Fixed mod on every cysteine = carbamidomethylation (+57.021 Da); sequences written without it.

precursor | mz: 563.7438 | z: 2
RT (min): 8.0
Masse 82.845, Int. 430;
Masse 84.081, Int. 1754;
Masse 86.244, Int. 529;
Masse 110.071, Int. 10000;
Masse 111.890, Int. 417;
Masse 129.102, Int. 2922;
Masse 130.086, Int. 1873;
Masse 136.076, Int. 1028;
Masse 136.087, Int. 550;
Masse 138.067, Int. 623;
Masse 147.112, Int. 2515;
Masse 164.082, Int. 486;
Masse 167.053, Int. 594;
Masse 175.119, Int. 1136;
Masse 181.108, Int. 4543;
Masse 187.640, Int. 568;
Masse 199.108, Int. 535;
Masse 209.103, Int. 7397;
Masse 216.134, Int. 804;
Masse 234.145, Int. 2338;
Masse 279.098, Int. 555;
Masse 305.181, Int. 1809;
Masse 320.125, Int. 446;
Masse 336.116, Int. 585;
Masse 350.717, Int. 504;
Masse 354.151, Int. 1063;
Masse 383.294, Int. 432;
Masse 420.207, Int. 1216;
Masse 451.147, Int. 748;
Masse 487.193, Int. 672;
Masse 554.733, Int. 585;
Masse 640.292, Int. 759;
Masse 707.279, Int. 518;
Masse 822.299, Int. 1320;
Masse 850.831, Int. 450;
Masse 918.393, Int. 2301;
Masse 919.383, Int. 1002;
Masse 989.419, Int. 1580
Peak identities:
| m/z | ion |
|---|---|
| 110.071 | Imm-H |
| 209.103 | b2 |
| 181.108 | a2 |
| 129.102 | y1-H2O |
| 147.112 | y1 |
| 234.145 | y2 |
| 918.393 | y8 |
| 130.086 | y1-NH3 |
| 305.181 | y3 |
| 84.081 | Imm-K-NH3 |
| 989.419 | y9 |
| 822.299 | b7 |
| 420.207 | y4 |
| 354.151 | b3-H2O |
| 136.076 | Imm-Y |
| 216.134 | y2-H2O |
| 640.292 | y6 |
| 451.147 | int. DGYD |
| 487.193 | b4 |
| 554.733 | precursor-H2O 2+ |
| 336.116 | int. YDG |
| 279.098 | int. YD |
| 707.279 | b6 |
Call: HAYDGYDASK
Match probability: 99%
Mods: none
Elemental formula: C49H67N13O18
Matched intensity: 85%
Neutral mass: 1125.473 Da
Stretches of unproven order: Y3-D4, G5-Y6

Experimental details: Sample source (organism): Aspergillus brasiliensis CBS 101740. Conditions of this sample: strain: CBS 101740; material: conidia; treatment: pulsed light; dose: 1.24 J/cm2. Digestion of the proteins employed trypsin. Data acquired on Q Exactive HF.